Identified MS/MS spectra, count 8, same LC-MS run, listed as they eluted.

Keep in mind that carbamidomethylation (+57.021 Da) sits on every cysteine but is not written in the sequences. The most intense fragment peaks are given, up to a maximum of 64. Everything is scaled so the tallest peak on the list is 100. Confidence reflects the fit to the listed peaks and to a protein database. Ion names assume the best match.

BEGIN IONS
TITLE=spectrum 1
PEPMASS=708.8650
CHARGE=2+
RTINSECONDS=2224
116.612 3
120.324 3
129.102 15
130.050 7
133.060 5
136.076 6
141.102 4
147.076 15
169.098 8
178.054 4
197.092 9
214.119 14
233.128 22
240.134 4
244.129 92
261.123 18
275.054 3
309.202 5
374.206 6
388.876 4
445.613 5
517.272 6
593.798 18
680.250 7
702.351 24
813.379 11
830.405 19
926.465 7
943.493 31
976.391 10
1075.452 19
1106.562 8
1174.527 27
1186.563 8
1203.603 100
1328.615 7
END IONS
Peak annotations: y1 133.060; immonium Y 136.076; b2-NH3 197.092; b2 214.119; int. PY-CO 233.128; int. PY 261.123; int. PYL 374.206; y4 517.272; y10-NH3++ 593.798; y6 702.351; y7-NH3 813.379; y7 830.405; y8-NH3 926.465; y8 943.493; y9 1106.562; y10-NH3 1186.563; y10 1203.603
Rank 1: VNPYLQGQRLDN (99%)

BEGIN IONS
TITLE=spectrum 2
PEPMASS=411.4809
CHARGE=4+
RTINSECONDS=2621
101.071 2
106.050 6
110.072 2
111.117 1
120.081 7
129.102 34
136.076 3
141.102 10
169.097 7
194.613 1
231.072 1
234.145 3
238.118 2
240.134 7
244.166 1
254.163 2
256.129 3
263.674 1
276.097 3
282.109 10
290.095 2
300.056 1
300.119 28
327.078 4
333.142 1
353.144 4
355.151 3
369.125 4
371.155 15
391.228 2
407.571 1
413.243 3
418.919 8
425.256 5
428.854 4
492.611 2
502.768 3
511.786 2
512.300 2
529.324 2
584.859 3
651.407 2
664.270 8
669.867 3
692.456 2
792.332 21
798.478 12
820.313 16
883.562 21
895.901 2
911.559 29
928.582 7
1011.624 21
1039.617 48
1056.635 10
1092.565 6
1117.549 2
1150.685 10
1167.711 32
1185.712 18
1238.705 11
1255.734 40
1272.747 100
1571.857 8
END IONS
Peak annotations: immonium Q 101.071; y1 106.050; immonium F 120.081; a2 141.102; b2 169.097; y2 234.145; b3-H2O 238.118; b3 256.129; int. PSD-H2O 282.109; int. PSD 300.119; b4-H2O 353.144; b4 371.155; b9-NH3++ 502.768; int. PRLRQ 651.407; y10-NH3 1255.734; y10 1272.747; y13 1571.857
Rank 1: APSDPRLRQFLQKS (90%)

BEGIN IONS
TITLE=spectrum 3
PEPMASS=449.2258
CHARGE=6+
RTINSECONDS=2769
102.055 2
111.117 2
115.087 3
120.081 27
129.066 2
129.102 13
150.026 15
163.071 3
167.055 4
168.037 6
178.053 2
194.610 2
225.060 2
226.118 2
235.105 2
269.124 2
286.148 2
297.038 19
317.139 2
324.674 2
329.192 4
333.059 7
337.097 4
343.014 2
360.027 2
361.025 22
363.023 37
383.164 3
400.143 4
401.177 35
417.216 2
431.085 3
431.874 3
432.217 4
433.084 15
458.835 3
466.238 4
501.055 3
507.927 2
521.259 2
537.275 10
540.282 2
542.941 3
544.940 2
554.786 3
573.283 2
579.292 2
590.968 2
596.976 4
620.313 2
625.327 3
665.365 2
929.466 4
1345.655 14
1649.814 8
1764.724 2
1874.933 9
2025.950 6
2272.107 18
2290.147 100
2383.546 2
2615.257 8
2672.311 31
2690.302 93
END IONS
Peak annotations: a1 102.055; immonium F 120.081; y2 163.071; int. SF 235.105; b2-NH3 269.124; b2 286.148; int. CR 317.139; y6-NH3++ 324.674; b3-H2O 383.164; b3 401.177; b10+++ 431.874; y4 466.238; y9++ 521.259; y5 537.275; y6 665.365; y16-NH3++ 929.466; prec++ 1345.655; b13 1649.814; y16 1874.933; b16 2025.950; y19-H2O 2272.107; y19 2290.147; b21 2615.257; prec 2690.302
Rank 1: ERDCRVSSFRVKENFDKARFSG (90%)

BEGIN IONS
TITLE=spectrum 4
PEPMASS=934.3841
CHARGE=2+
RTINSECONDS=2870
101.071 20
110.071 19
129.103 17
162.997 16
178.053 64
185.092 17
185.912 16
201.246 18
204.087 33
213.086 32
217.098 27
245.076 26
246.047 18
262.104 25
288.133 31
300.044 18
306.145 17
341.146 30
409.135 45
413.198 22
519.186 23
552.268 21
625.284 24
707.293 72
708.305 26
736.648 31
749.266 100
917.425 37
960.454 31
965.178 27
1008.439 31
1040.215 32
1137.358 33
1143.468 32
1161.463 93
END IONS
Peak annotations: immonium Q 101.071; int. DP-CO 185.092; int. DP 213.086; b2-H2O 217.098; y2-NH3 245.076; y2 262.104; b3-H2O 288.133; b3 306.145; int. PDQ 341.146; y3 409.135; int. DPLS 413.198; y4-H2O 519.186; b7 707.293; y6 749.266; b9 917.425; y10-H2O 1143.468; y10 1161.463
Rank 1: FSASQADPLSDPDQM[Oxidation]NE (90%)

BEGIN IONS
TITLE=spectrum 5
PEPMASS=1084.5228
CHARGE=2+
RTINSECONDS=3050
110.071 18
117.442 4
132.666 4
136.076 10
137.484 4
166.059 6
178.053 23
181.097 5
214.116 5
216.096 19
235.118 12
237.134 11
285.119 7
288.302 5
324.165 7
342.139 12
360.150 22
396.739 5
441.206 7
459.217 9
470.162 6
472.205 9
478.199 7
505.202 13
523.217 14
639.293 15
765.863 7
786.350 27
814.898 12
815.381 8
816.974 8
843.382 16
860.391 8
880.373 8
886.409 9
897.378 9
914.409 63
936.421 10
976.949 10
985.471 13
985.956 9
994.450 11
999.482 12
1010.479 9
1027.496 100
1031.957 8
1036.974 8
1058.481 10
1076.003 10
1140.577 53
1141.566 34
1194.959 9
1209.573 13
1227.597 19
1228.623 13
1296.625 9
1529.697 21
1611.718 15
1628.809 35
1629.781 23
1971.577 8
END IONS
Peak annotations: immonium H 110.071; immonium Y 136.076; y1 181.097; int. TN 216.096; b2 237.134; b3 324.165; int. GSNT 360.150; y5-NH3 523.217; b6 639.293; b7 786.350; b16++ 814.898; a8 815.381; b8 843.382; a9 886.409; b9-NH3 897.378; b9 914.409; b20-H2O++ 985.471; b20-NH3++ 985.956; b10-NH3 1010.479; b10 1027.496; prec-NH3++ 1076.003; b11 1140.577; y11 1141.566; b12 1227.597; b13-H2O 1296.625; b16 1628.809
Rank 1: VHSSNNFGAILSSTNVGSNTY-[Amidated] (99%)

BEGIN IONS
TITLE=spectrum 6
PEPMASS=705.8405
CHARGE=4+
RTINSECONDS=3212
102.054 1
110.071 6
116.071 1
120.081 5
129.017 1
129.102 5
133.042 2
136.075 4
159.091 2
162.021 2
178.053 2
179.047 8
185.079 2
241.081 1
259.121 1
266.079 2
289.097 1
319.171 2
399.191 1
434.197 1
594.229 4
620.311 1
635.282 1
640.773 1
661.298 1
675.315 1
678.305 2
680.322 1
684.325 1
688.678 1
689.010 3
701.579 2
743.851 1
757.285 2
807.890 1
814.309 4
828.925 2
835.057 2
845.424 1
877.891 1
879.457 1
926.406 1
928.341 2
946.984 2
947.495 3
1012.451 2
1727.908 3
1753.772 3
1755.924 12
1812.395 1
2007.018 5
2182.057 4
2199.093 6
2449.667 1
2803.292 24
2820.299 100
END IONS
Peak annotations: immonium E 102.054; immonium H 110.071; immonium C(cam) 133.042; immonium Y 136.075; b2 241.081; y3 319.171; y4 434.197; y5 594.229; b17+++ 688.678; y17+++ 689.010; prec-NH3++++ 701.579; y6 757.285; y7 814.309; b13++ 828.925; y8 928.341; b15++ 946.984; a14 1727.908; b14 1755.924; b16 2007.018; prec 2820.299
Rank 1: [Gln->pyro-Glu]-QEELCLARQYRLIVHNGYCDGRS (90%)

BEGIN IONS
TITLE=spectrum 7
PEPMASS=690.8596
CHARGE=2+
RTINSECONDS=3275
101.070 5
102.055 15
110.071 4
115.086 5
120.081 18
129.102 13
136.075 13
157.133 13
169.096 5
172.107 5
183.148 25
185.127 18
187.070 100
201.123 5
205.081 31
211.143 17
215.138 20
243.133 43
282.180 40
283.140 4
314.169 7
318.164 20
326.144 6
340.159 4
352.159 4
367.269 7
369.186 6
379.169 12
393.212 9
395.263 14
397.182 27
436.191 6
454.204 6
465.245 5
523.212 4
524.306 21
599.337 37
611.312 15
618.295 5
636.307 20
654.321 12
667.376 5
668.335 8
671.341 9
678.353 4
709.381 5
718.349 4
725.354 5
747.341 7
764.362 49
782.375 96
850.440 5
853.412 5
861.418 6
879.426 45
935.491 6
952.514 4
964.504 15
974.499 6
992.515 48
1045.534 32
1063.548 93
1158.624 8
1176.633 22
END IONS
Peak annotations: immonium Q 101.070; immonium E 102.055; int. LA-CO 157.133; int. PL-CO 183.148; int. LA 185.127; y2-H2O 187.070; int. SL 201.123; y2 205.081; int. PL 211.143; int. LE-CO 215.138; int. LE 243.133; int. PLA 282.180; int. GPGA 283.140; int. ALE 314.169; y3 318.164; b5 326.144; a6 369.186; b6-H2O 379.169; int. PLAL 395.263; b6 397.182; b7-H2O 436.191; b7 454.204; int. PLALE 524.306; y6 599.337; b9-H2O 636.307; b9 654.321; y7-H2O 709.381; b10-H2O 764.362; b10 782.375; b11-H2O 861.418; b11 879.426; b12-H2O 974.499; b12 992.515; b13-H2O 1045.534; b13 1063.548; b14-H2O 1158.624; b14 1176.633
Rank 1: GGGPGAGSLQPLALEG (99%)

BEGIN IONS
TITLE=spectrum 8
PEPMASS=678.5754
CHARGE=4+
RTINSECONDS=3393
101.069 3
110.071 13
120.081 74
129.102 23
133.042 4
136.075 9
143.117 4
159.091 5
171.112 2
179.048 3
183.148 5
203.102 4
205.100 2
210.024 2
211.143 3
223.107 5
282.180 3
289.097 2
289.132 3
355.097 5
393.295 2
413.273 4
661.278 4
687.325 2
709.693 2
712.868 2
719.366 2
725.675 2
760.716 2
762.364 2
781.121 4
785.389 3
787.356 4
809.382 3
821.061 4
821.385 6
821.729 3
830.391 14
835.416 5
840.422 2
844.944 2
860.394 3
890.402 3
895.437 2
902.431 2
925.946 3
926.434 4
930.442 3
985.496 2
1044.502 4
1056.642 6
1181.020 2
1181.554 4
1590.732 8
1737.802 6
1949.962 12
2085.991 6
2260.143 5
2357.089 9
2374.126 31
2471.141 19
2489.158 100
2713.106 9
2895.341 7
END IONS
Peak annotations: immonium Q 101.069; immonium H 110.071; immonium F 120.081; immonium C(cam) 133.042; y2 223.107; b2 289.132; b14-NH3++ 787.356; b22+++ 830.391; b15-H2O++ 860.394; b16++ 925.946; b14 1590.732; b15 1737.802; b17 1949.962; b21-H2O 2357.089; b22-H2O 2471.141; b22 2489.158
Rank 1: KCNTATCATQRLANFLVHSSNNFG (90%)

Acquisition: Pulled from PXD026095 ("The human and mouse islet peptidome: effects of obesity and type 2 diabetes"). Species in the dataset: Homo sapiens and Mus musculus. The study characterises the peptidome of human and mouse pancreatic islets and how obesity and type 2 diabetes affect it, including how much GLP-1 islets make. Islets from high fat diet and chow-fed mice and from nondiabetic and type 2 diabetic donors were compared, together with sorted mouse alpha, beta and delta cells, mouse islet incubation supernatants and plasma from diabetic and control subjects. No protease was added before measurement. Acquired on Q Exactive.